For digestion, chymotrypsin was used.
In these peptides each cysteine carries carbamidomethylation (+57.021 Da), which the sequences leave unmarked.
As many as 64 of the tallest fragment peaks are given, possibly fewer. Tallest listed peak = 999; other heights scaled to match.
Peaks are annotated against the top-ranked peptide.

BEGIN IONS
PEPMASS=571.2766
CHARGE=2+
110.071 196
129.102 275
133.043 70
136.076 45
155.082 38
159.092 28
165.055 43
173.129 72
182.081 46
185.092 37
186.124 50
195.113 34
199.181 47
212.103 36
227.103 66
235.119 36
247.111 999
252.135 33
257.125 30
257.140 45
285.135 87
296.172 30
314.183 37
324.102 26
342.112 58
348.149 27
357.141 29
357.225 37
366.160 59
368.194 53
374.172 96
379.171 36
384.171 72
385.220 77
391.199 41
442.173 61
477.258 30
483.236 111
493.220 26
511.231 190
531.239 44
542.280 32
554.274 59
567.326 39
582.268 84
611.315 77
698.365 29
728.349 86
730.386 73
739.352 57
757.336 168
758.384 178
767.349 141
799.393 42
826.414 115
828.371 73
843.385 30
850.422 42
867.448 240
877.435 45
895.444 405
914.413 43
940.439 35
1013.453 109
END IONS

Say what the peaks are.
247.11 → y2
384.17 → y3
531.24 → y4
757.34 → y6
379.17 → y6²⁺
828.37 → y7
1013.45 → y9
186.12 → b2
314.18 → b3
385.22 → b4
611.32 → b6
758.38 → b7
895.44 → b8
366.16 → y3-H2O
296.17 → b3-H2O
368.19 → b4-NH3
877.44 → b8-H2O
357.23 → a4
730.39 → a7
867.45 → a8
227.10 → internal PE
235.12 → internal HP
257.13 → internal GQA
257.14 → internal FH-CO
285.14 → internal FH
374.17 → internal PEF
511.23 → internal PEFH
110.07 → immonium H

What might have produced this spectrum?
KGQAPEFHPM (prob. 99%)

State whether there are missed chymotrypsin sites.
The sequence shows 1: after F7.

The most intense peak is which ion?
mz=247.111; ion=y2; description=the last 2 residues (PM), charge 1+

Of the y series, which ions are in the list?
y2, y3, y4, y6, y7 and y9.